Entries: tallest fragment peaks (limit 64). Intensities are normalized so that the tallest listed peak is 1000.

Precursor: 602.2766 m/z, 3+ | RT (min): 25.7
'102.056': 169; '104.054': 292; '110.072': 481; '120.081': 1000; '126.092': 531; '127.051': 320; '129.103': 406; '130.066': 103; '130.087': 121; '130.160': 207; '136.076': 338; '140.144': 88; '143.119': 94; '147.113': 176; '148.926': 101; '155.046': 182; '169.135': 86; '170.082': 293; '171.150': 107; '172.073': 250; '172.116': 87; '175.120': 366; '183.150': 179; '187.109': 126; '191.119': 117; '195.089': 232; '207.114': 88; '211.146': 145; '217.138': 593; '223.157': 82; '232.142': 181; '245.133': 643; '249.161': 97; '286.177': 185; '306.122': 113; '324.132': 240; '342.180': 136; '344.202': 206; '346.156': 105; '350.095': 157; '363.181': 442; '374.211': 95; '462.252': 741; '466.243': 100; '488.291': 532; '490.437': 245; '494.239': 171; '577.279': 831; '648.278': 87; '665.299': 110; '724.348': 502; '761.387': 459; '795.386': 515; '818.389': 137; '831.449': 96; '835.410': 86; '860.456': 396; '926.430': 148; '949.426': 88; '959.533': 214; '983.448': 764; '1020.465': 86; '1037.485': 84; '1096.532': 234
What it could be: {"GNK[+86.0004]EGHIGMAFDVMGR": "almost certain, 99%"}
Modified residues: malonylation on K3; Backbone bonds with an ion: 11 of 15; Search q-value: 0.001; Precursor neutral mass: 1803.808 Da
Matched peaks:
'102.056': 169 [Imm-E]; '104.054': 292 [Imm-M]; '110.072': 481 [Imm-H]; '120.081': 1000 [Imm-F]; '126.092': 531 [?]; '127.051': 320 [?]; '129.103': 406 [?]; '130.066': 103 [?]; '130.087': 121 [?]; '130.160': 207 [?]; '136.076': 338 [?]; '140.144': 88 [?]; '143.119': 94 [?]; '147.113': 176 [?]; '148.926': 101 [?]; '155.046': 182 [b2-NH3]; '169.135': 86 [?]; '170.082': 293 [?]; '171.150': 107 [?]; '172.073': 250 [b2]; '172.116': 87 [?]; '175.120': 366 [y1]; '183.150': 179 [?]; '187.109': 126 [?]; '191.119': 117 [?]; '195.089': 232 [internal-GH]; '207.114': 88 [?]; '211.146': 145 [?]; '217.138': 593 [?]; '223.157': 82 [?]; '232.142': 181 [y2]; '245.133': 643 [?]; '249.161': 97 [?]; '286.177': 185 [?]; '306.122': 113 [internal-EGH-H2O]; '324.132': 240 [internal-EGH]; '342.180': 136 [?]; '344.202': 206 [?]; '346.156': 105 [y3-NH3]; '350.095': 157 [?]; '363.181': 442 [y3]; '374.211': 95 [?]; '462.252': 741 [y4]; '466.243': 100 [?]; '488.291': 532 [?]; '490.437': 245 [?]; '494.239': 171 [?]; '577.279': 831 [y5]; '648.278': 87 [?]; '665.299': 110 [?]; '724.348': 502 [y6]; '761.387': 459 [?]; '795.386': 515 [y7]; '818.389': 137 [?]; '831.449': 96 [?]; '835.410': 86 [?]; '860.456': 396 [?]; '926.430': 148 [y8]; '949.426': 88 [?]; '959.533': 214 [?]; '983.448': 764 [y9]; '1020.465': 86 [?]; '1037.485': 84 [?]; '1096.532': 234 [y10]

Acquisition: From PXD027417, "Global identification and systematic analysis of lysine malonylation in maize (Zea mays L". The sample material stems from Zea mays. Urea extraction of leaf protein, TCA precipitation, trypsin digestion, high-pH reversed-phase fractionation, anti-malonyllysine antibody enrichment; EASY-nLC 1000 nanoLC with Q Exactive Plus, data-dependent MS/MS. The enzyme used for digestion was trypsin. Fragmentation: HCD; instrument: Q Exactive Plus.